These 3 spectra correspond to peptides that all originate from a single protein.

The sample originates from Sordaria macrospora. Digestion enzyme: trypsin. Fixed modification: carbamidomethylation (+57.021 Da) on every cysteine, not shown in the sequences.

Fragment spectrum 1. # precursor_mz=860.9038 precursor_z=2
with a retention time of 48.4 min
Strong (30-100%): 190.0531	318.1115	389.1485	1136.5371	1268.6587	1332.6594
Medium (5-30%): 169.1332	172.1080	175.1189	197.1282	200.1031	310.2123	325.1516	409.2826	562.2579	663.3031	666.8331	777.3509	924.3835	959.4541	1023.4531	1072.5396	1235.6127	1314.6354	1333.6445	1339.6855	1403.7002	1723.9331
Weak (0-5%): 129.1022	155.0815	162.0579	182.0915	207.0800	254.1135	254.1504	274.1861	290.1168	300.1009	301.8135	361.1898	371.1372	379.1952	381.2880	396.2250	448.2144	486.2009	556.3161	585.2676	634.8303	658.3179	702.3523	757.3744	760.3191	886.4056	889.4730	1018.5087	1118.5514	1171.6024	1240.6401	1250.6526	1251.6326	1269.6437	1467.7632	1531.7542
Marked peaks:
162.06: a1
169.13: PV-CO internal
172.11: QA-CO internal
175.12: y1
190.05: b1
197.13: PV internal
200.10: QA internal
254.11: b2-CH4SO
290.12: a2
300.10: b2-H2O
310.21: PVL internal
318.11: b2
325.15: b3-CH4SO
371.14: b3-H2O
389.15: b3
396.23: QAPV internal
409.28: PVLV internal
448.21: y4
486.20: b4
556.32: PVLVM[Oxidation] internal
562.26: y5
585.27: b5
634.83: y12-CH4SO 2+
658.32: y12-NH3 2+
663.30: y6
666.83: y12 2+
702.35: y13 2+
757.37: y14-H2O 2+
760.32: y7-NH3
777.35: y7
924.38: y8
959.45: y9-CH4SO
1023.45: y9
1072.54: y10-CH4SO
1136.54: y10
1171.60: y11-CH4SO
1235.61: y11
1268.66: y12-CH4SO
1314.64: y12-H2O
1332.66: y12
1403.70: y13
1467.76: y14-CH4SO
1531.75: y14
Best hit: [Acetyl]-M[Oxidation]QAPVLVM[Oxidation]NTNSGER
Confidence: confident

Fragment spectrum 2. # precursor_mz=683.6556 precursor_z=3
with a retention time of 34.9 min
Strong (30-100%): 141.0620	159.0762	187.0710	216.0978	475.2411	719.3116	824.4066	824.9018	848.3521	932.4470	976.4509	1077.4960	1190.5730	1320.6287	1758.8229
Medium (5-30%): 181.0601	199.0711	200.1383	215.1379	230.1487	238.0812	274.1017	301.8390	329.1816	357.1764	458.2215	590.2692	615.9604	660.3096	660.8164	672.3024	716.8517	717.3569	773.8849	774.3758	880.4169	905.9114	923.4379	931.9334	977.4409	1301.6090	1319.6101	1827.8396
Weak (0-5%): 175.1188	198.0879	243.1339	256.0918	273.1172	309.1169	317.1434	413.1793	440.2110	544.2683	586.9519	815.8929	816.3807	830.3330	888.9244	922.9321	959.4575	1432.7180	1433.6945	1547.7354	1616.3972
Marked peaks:
159.08: a2
175.12: y1
187.07: b2
198.09: SQ-H2O internal
215.14: IT internal
216.10: SQ internal
230.15: TK internal
243.13: IE internal
256.09: b3-H2O
274.10: b3
317.14: SQT internal
329.18: TNI internal
357.18: NIE internal
458.22: y3-NH3
475.24: y3
590.27: y4
660.31: y10 2+
716.85: y11 2+
719.31: y5
773.88: y12 2+
815.89: y13-NH3 2+
824.41: y13 2+
830.33: y6-H2O
848.35: y6
922.93: y15-H2O 2+
923.44: y15-NH3 2+
931.93: y15 2+
976.45: y7
1077.50: y8
1190.57: y9
1301.61: y10-H2O
1319.61: y10
1432.72: y11
1758.82: y14-NH3
Best hit: GESQTNIEITKEEDWNR
Confidence: confident

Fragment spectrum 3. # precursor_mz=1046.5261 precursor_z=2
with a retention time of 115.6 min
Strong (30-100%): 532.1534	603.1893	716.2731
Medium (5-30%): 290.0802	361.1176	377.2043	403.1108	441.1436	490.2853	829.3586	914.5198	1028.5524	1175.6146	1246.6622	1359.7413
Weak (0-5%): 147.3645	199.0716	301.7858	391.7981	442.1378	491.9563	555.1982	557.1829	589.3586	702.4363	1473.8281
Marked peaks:
290.08: CE internal
361.12: CEA internal
377.20: y3
403.11: b3-NH3
490.29: y4
532.15: b4-NH3
589.36: y5
603.19: b5-NH3
702.44: y6
716.27: b6-NH3
829.36: b7-NH3
914.52: y8
1028.55: y9
1175.61: y10
1246.66: y11
1359.74: y12
Best hit: QMCEAILAFNPDLVITEK
Confidence: confident

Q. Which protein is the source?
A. T-complex protein 1 subunit gamma (SMACR_02519, A0A8S8ZL63).

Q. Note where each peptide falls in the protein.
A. MQAPVLVMNTNSGER (1-15), GESQTNIEITKEEDWNR (250-266), QMCEAILAFNPDLVITEK (277-294).

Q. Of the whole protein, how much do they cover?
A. Coverage by residue: 50 of 540 (9%).